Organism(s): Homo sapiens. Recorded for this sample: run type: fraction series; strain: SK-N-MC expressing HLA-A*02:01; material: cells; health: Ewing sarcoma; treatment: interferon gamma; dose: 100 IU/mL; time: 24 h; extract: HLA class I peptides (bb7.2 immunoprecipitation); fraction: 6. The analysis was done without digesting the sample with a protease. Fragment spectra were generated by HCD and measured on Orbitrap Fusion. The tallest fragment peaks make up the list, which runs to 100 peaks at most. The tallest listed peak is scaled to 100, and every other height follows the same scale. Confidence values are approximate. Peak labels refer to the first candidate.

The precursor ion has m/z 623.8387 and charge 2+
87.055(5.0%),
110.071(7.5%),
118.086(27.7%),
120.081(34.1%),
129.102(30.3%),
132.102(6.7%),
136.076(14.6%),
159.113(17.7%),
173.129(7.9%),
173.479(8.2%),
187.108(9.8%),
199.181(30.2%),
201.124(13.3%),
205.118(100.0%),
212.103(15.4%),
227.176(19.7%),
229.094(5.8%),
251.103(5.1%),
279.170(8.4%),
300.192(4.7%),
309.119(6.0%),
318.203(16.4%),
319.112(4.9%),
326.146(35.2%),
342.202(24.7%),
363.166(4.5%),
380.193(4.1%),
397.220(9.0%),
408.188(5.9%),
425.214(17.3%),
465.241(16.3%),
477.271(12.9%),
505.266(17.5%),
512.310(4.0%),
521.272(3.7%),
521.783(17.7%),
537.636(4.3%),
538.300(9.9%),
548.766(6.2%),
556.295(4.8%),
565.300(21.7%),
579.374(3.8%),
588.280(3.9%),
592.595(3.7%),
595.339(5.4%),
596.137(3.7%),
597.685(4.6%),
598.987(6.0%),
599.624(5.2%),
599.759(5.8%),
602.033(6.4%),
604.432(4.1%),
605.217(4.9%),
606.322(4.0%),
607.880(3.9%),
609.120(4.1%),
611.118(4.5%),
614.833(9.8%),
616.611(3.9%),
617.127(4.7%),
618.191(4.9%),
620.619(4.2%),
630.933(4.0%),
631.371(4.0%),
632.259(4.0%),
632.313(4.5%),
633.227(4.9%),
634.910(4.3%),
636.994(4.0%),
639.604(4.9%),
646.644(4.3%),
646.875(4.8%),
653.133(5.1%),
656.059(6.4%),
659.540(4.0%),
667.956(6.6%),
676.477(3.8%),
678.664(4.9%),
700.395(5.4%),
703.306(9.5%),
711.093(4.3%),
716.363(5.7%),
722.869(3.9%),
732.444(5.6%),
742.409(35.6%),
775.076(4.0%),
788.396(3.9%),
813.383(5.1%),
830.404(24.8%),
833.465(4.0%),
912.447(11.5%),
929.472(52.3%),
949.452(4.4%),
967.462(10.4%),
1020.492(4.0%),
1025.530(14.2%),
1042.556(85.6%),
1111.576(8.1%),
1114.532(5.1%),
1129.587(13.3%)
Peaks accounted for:
205.118: y2
1042.556: b9
929.472: b8
742.409: y7
326.146: int PNN
199.181: a2
118.086: y1
830.404: b7
342.202: b3
227.176: b2
505.266: b4
425.214: int PNNV
318.203: y3
212.103: int PN
136.076: Y immonium
1025.530: b9-NH3
1129.587: b10
201.124: int LS
477.271: a4
912.447: b8-NH3
538.300: int PNNVL
614.833: parent-H2O^2+
187.108: y2-H2O
1111.576: b10-H2O
173.129: int LS-CO
229.094: int NN
716.363: b6
813.383: b7-NH3
87.055: N immonium
300.192: y3-H2O
1020.492: y9
Match: LLDYPNNVLSV (firm)
Modified residues: none
Chemical formula: C57H91N13O18
Precursor error: +1.9 ppm
Share of listed intensity explained: 59%
From protein: Ankyrin repeat and KH domain-containing protein 1 (ANKHD1, Q8IWZ3)
Species: Homo sapiens
Order taken from the database: P5-N6